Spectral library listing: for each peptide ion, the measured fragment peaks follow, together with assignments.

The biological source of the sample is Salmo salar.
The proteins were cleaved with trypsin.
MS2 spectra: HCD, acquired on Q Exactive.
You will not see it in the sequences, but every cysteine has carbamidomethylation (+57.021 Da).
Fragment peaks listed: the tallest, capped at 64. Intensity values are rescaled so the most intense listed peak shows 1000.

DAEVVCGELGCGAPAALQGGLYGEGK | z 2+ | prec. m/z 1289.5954
<pre>
102.056=58 immonium E
102.695=64
102.726=65
108.715=52
129.102=215 y1-H2O
133.043=130 immonium C(cam)
136.076=100 immonium Y
136.294=69
142.751=55
159.076=192 a2
175.118=70
186.123=76 y2-H2O
187.071=550 b2
198.234=58
199.395=58
201.087=97 internal-AE
204.134=516 y2
218.059=126 internal-CG
229.118=134 internal-EV
240.134=97 internal-APA
260.107=127 internal-VC
300.155=164 internal-AEV
303.523=57
315.166=147 y3-H2O
316.114=1000 b3
333.178=69 y3
347.103=347 internal-CGE
353.219=69 internal-PAAL
387.187=120 a4
390.197=743 y4
397.173=71 b4-H2O
415.182=828 b4
446.170=125 internal-VCGE
460.185=120 internal-CGEL
481.281=98
514.250=362 b5
529.416=67
553.263=457 y5
559.248=114
575.216=112
582.673=73
675.286=70
723.360=95 y7
780.385=474 y8
805.301=89
860.341=110 b8
891.418=132 y9-NH3
908.446=115 y9
911.483=94
973.415=77 b9
1021.527=163 y10
1069.631=218
1070.652=301
1092.566=144 y11
1260.664=539 y13
1262.636=83
1366.758=81
1388.698=117 y15
1606.766=95
1860.711=74
</pre>
Probability correct: 99%

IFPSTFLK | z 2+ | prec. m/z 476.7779
<pre>
109.127=19
115.795=21
116.071=23
120.081=1000 immonium F
120.090=32
129.102=70 y1-H2O
130.086=52 y1-NH3
134.978=19
138.350=19
147.112=103 y1
157.097=45 internal-PS-CO
167.081=23 internal-PS-H2O
184.010=21
185.091=57 internal-PS
208.136=22
233.141=38
233.164=833 a2
249.124=44 internal-TF
250.118=53
260.196=67 y2
261.160=123 b2
268.128=170 internal-PST-H2O
286.139=105 internal-PST
318.143=40 internal-STF-H2O
336.156=30 internal-STF
346.701=421 y6 2+
361.186=30
387.206=50
389.180=40
397.190=24
405.212=100
407.264=77 y3
415.197=69
433.208=158 internal-FPST
508.311=68 y4
518.295=110 a5
546.290=83 b5
585.909=22
595.345=173 y5
614.779=24
674.384=38 y6-H2O
692.396=589 y6
778.829=23
</pre>
Probability correct: 99%

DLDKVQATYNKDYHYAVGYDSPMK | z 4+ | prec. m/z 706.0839
<pre>
101.071=44 immonium Q
110.072=362 immonium H
119.049=46
129.102=497 y1-H2O
130.086=140 y1-NH3
133.043=99
136.076=1000 immonium Y
147.113=286 y1
171.149=63
178.064=145
181.061=56
183.113=76
199.144=51
201.106=54
201.123=927 a2
207.113=56
209.092=49
226.118=138
228.134=56 internal-VQ
229.119=170 b2
235.105=65
244.129=176 internal-DK
253.129=42
278.153=77 y2
289.097=94
301.129=141 internal-YH
344.145=43 b3
347.228=52
375.206=257 y3
462.237=247 y4
472.242=44 b4
553.294=43 b5-H2O
555.272=79
564.607=123 b14 3+
564.940=157 b14 3+ M+1
571.307=122 b5
577.265=55 y5
601.981=48
609.964=44
618.957=57 b15 3+
619.296=82 b15 3+ M+1
634.296=47 y11 2+
642.638=54 b16 3+
688.326=57
696.344=93 b12 2+
699.360=60 b6
740.326=56 y6
777.870=57 b13 2+
778.373=60 b13 2+ M+1
797.350=370 y7
821.359=58
832.399=41
832.898=54
837.889=56 b14-NH3 2+
846.401=157 b14 2+
853.435=41 b8-H2O
865.413=71
865.734=49
871.443=45 b8
896.417=258 y8
902.457=49
967.454=200 y9
1122.587=111
1130.516=97 y10
</pre>
Probability correct: 99%

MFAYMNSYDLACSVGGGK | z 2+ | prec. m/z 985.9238
<pre>
104.053=123 immonium M
110.072=110
120.081=234 immonium F
129.102=224 y1-H2O
130.086=53 y1-NH3
134.821=42
136.076=452 immonium Y
147.112=126 y1
156.103=46
170.002=46
173.092=93
173.129=55
175.119=126
183.465=48
185.129=47 internal-LA
201.123=53
202.084=62 internal-NS
204.135=91 y2
206.099=127
207.112=165 internal-AY-CO
219.113=122 internal-FA
221.093=56
228.134=75
229.100=54
235.108=178 internal-AY
251.121=860 a2
261.156=135 y3
267.117=77 internal-YM-CO
279.116=735 b2
292.130=78
295.110=81 internal-YM
298.097=57
318.178=565 y4
350.153=1000 b3
366.147=83 internal-AYM
382.175=99 internal-FAY
387.270=107
388.168=92
393.727=61
417.246=98 y5
465.201=63
468.198=67
485.218=145 a4
502.302=52
504.277=225 y6
513.220=84 b4
664.305=228 y7
735.342=323 y8
758.293=63 b6
806.381=60
848.434=109 y9
956.441=64
963.449=199 y10
1088.588=347
1089.605=344
1126.513=124 y11
1213.539=158 y12
1327.581=166 y13
1458.641=87 y14
1459.613=87
1982.639=67
</pre>
Probability correct: 99%